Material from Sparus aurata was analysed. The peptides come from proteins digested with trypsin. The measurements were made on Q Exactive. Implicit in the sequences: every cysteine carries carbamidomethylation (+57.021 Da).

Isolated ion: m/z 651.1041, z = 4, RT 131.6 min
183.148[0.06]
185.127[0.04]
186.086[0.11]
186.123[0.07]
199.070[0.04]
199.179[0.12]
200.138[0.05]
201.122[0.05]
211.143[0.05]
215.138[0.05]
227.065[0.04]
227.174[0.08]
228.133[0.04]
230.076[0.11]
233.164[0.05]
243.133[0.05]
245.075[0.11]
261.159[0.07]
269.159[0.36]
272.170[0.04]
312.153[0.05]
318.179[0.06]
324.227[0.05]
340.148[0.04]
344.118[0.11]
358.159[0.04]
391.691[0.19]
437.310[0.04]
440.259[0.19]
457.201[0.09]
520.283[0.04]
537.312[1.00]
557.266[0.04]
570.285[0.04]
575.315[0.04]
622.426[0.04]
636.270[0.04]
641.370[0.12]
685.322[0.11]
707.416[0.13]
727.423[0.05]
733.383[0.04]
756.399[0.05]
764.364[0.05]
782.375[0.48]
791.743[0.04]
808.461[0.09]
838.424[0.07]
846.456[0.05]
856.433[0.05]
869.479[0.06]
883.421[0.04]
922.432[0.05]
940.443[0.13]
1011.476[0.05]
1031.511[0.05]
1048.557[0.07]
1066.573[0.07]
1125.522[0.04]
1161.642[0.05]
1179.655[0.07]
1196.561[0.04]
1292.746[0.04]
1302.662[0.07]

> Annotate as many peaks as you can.
186.086 internal-GAG, 227.065 b2-H2O, 245.075 b2, 324.227 internal-LPL, 340.148 b3-H2O, 358.159 b3, 391.691 y8++, 437.310 internal-LPLL, 557.266 y5, 685.322 y7, 764.364 y8-H2O, 782.375 y8, 838.424 b8-H2O, 856.433 b8, 883.421 y9, 922.432 y10-H2O, 940.443 y10, 1011.476 y11, 1048.557 b10-H2O, 1066.573 b10, 1125.522 y12, 1161.642 b11-H2O, 1179.655 b11, 1196.561 y13, 1292.746 b12

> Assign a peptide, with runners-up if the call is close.
EDIEAGKLPLLLIANAGTPGAGHTDK
Estimated probability: 99%

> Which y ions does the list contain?
y5, y7, y8, y9, y10, y11, y12 and y13.

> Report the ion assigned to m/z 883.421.
Peak m/z 883.421 -> y9: the last 9 residues (TPGAGHTDK), charge 1+.

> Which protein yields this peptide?
Pyridoxal-dependent decarboxylase domain-containing protein 1 (PDXDC1, A0A671V460), residues 223 to 248.